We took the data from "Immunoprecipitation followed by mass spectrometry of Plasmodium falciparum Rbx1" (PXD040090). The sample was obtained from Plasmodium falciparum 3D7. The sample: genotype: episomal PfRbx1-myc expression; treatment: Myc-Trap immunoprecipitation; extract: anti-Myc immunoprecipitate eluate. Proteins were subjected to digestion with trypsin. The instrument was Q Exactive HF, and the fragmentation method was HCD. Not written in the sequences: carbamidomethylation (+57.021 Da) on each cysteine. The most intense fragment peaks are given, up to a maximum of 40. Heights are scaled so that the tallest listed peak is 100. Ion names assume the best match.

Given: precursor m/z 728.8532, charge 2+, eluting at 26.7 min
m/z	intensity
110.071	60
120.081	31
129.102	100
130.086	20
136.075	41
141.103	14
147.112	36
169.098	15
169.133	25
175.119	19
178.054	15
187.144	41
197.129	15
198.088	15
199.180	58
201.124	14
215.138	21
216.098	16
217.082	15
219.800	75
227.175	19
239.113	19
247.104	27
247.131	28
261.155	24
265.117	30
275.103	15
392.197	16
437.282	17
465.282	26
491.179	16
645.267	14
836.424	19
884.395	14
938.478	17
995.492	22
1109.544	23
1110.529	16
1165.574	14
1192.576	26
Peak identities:
147.112	y1
392.197	y3
129.102	y1-H2O
130.086	y1-NH3
136.075	Y immonium
Best hit: KTDLDSYIENMK
Confidence in the match: low